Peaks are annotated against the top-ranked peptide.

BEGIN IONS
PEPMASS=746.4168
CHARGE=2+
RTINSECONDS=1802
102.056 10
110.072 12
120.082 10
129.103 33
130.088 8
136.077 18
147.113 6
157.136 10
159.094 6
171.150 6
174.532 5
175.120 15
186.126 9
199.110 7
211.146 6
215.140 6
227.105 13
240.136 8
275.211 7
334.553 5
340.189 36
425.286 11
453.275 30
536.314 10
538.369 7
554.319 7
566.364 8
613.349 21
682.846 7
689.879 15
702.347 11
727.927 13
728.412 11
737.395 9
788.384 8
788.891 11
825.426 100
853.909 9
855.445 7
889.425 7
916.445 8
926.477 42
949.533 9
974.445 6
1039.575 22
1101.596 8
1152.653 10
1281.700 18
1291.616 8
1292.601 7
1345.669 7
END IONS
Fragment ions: y1 +R (175.120), y6 (613.349), y8 +PD (825.426), y9 +T (926.477), y10 +L (1039.575), y11 +L (1152.653), y12 +E (1281.700), y13^2 +P (689.879), b2 +IP (211.146), b3 +E (340.189), b4 +L (453.275), b5 +L (566.364), a5 (538.369), TP internal (199.110), LT internal (215.140), PE internal (227.105), Imm-E (102.056)
Proposed peptide: IPELLTPDGLPNGR (confidence 0.99)
Monoisotopic mass: 1490.8093 Da
Intensity explained: 54%
Bond coverage: 8 of 13
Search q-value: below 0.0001
From protein: histidine kinase (C3Y92_13115, A0A4P6HNA7)
Protein positions: 68-81
Precursor neutral mass: 1490.819 Da

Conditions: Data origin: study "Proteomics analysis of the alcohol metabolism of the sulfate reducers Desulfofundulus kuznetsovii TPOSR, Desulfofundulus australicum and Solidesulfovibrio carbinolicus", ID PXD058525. Digest: trypsin. Recorded with HCD fragmentation (instrument: Orbitrap Exploris 480).